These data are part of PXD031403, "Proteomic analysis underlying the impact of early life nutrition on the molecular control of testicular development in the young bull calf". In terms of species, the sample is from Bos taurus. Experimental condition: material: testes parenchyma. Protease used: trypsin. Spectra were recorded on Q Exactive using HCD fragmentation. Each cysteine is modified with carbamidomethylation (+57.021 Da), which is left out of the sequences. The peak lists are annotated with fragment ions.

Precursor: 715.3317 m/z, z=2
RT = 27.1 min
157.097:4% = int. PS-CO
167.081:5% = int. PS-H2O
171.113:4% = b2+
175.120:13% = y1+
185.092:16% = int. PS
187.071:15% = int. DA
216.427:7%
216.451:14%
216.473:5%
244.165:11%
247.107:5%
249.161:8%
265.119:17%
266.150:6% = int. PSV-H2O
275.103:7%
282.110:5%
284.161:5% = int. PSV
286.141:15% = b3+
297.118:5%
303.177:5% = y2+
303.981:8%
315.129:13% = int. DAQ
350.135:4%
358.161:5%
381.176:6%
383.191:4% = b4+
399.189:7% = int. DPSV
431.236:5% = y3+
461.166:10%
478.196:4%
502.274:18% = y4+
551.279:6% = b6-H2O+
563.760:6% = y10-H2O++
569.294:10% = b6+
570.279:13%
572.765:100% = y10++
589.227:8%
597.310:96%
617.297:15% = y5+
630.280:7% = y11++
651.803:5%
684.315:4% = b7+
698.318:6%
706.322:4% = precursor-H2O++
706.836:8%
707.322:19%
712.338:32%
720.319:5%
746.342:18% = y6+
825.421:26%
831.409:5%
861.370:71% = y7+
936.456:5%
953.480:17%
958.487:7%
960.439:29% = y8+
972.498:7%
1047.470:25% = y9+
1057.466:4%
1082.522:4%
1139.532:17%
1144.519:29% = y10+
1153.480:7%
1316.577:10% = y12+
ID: IGDPSVDEDAQQR [confident, 99%]
Error: +0.5 ppm; Protein: Nesprin-3 (SYNE3, A0AAA9SDZ4); Precursor neutral mass: 1428.649 Da; Order taken from the database: none
Another precursor seems to contribute: EYGEQIDPSTHR, 2+, precursor 716.33. Ions: b3+ (350.135), y5+ (597.310), y6+ (712.338), b6+ (720.319), y7+ (825.421), y8+ (953.480), y9+ (1082.522)